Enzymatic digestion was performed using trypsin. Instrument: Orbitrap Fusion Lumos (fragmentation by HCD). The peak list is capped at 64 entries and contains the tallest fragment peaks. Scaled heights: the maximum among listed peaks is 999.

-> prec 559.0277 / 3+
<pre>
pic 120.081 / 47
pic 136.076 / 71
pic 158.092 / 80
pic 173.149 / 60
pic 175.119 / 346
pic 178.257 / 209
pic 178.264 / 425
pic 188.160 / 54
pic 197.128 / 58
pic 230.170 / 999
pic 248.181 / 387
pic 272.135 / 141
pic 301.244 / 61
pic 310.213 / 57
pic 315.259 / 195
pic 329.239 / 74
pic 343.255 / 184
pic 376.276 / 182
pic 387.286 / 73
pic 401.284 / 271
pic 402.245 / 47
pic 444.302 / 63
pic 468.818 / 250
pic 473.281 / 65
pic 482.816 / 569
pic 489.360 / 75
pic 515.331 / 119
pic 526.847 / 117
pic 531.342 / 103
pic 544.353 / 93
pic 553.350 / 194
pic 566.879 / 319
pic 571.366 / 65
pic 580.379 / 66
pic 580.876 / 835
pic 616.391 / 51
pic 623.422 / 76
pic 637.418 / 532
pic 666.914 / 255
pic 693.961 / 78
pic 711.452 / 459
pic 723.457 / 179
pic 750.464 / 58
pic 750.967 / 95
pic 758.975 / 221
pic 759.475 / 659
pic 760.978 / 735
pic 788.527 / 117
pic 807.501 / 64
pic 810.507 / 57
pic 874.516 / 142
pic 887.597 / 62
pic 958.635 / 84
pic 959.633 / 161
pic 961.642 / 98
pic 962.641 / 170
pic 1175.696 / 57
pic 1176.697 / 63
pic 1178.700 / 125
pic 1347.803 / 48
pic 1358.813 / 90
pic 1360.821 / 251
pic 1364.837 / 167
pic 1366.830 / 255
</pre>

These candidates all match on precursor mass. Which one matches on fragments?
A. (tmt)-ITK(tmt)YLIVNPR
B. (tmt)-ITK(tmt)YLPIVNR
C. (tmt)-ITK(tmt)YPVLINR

Option C, (tmt)-ITK(tmt)YPVLINR.

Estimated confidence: confident, 99%
Identified fragments: 136.076 (imm(Y)) | 158.092 (y1-NH3) | 175.119 (y1) | 230.170 (intact tag) | 272.135 (y2-NH3) | 310.213 (PVL internal) | 315.259 (a1) | 343.255 (b1) | 401.284 (b3 2+) | 402.245 (y3) | 444.302 (b2) | 482.816 (b4 2+) | 515.331 (y4) | 531.342 (b5 2+) | 553.350 (p-NH3 3+) | 580.876 (b6 2+) | 616.391 (y8 2+) | 637.418 (b7 2+) | 666.914 (y9 2+) | 693.961 (b8 2+) | 711.452 (y6) | 874.516 (y7)